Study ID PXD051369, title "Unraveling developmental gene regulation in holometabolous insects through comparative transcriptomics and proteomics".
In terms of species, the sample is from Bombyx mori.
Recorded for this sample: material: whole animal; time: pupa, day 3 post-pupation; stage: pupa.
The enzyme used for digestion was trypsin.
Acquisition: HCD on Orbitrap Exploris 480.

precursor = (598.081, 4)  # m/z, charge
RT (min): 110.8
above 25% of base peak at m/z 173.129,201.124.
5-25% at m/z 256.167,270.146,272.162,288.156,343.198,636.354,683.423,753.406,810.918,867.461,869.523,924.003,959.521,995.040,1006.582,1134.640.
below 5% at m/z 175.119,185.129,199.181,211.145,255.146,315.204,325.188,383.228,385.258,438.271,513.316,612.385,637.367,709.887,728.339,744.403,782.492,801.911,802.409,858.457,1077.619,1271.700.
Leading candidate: SISLAAILDSFHGAHSVAVQIPR
Reliability: very high
Could also be: none
Elemental formula: C107H173N31O31
Explained intensity: 97%
Backbone bonds with an ion: 20 of 22
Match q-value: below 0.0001
Protein match: Serpin-7 (100272173, C0J8F8)
Location: 272-294
Observed mass: 2388.295 Da
Residues whose order the peaks leave open: S1-I2, I21-P22
Assignments: a2 = 173.129, b2 = 201.124, y16^2 = 867.461, internal SLA = 272.162, y15^2 = 810.918, y11 = 1134.640, internal SLAA = 343.198, y6 = 683.423, y12^2 = 636.354, y14^2 = 753.406, y17^2 = 924.003, y8 = 869.523, y19^2 = 995.040, y18^2 = 959.521, b3-H2O = 270.146, y9 = 1006.582, internal LAA = 256.167, b3 = 288.156, internal LA = 185.129, y4 = 513.316, y5 = 612.385, y7 = 782.492, y12 = 1271.700, y10 = 1077.619, y13^2 = 709.887, y2-NH3 = 255.146, y3 = 385.258, y16-H2O^2 = 858.457, y15-NH3^2 = 802.409, b4-H2O = 383.228, y15-H2O^2 = 801.911, y1 = 175.119, internal VQIP = 438.271, internal IP = 211.145, y14-H2O^2 = 744.403